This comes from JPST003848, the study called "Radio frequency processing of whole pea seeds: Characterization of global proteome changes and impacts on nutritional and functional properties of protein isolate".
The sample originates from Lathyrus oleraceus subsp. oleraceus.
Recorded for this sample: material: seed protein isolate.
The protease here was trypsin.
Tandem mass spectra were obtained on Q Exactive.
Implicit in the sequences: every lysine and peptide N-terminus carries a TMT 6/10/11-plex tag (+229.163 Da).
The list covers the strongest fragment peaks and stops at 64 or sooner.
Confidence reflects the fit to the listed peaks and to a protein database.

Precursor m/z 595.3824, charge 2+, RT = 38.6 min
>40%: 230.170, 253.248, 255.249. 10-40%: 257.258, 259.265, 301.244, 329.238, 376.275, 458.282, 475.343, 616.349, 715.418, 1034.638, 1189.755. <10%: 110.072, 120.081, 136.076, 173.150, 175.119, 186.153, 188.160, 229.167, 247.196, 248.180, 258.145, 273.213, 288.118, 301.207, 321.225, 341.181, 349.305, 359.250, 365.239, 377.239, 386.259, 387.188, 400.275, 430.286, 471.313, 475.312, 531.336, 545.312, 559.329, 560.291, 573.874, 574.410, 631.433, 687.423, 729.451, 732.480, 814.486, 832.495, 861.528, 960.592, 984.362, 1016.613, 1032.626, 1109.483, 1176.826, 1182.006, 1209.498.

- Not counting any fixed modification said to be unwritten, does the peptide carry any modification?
  Nope.

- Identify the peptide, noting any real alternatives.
  VETGVVK
Confidence: 85%
Also possible: something else [15%]

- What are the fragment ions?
  230.17  intact tag
258.15  int(TGV)
288.12  int(ETG)
301.24  a1+
329.24  b1+
359.25  y1-NH3+
376.28  y1+
387.19  int(ETGV)
430.29  a2+
458.28  b2+
475.34  y2+
531.34  a3+
559.33  b3+
574.41  y3+
616.35  b4+
631.43  y4+
687.42  a5+
715.42  b5+
732.48  y5+
814.49  b6+
861.53  y6+
1189.76  prec+